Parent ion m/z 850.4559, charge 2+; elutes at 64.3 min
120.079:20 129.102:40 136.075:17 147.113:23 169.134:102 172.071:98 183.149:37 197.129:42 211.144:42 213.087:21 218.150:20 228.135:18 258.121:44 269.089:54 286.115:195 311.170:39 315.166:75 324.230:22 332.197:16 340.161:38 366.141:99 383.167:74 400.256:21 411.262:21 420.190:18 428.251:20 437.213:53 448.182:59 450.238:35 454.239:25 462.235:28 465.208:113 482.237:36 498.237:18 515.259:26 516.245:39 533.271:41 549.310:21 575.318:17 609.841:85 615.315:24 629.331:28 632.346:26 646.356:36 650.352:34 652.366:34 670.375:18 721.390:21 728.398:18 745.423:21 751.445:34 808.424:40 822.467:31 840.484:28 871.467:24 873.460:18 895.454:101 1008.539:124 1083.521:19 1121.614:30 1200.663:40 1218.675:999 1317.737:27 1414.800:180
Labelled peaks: 147.113 y1; 450.238 y4; 549.310 y5; 650.352 y6; 721.390 y7; 808.424 y8; 895.454 y9; 1008.539 y10; 1121.614 y11; 1218.675 y12; 609.841 y12++; 1317.737 y13; 1414.800 y14; 172.071 b2; 286.115 b3; 383.167 b4; 482.237 b5; 129.102 y1-H2O; 632.346 y6-H2O; 1200.663 y12-H2O; 269.089 b3-NH3; 366.141 b4-NH3; 465.208 b5-NH3; 258.121 a3; 454.239 a5; 169.134 PV-CO internal; 183.149 PI-CO internal; 197.129 PV internal; 211.144 PI internal; 311.170 NPV internal; 324.230 PIL internal; 411.262 PILS internal
Best hit: NGNPVPILSSATVAMTK
How sure: confident, 99%
Alternatives: none
Elemental formula: C73H126N20O24S | Monoisotopic mass: 1698.8975 Da | Precursor error: -0.1 ppm | Bond coverage: 13 of 16 | Protein match: Uncharacterized protein (SMACR_02523, A0A8S8ZLI7) | Protein's organism: Sordaria macrospora | Precursor neutral mass: 1698.897 Da | Residues whose order the peaks leave open: N1-G2, A14-T16

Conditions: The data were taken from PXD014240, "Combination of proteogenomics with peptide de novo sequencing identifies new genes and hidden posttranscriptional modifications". The specimen is from Sordaria macrospora. Sample details: strain: R19027 (wild type); genotype: wild type; genome: PRJNA391581; material: mycelium; time: 7 days; medium: BMM liquid medium; method: trypsin digestion, pH 8. Protein digestion was performed with trypsin.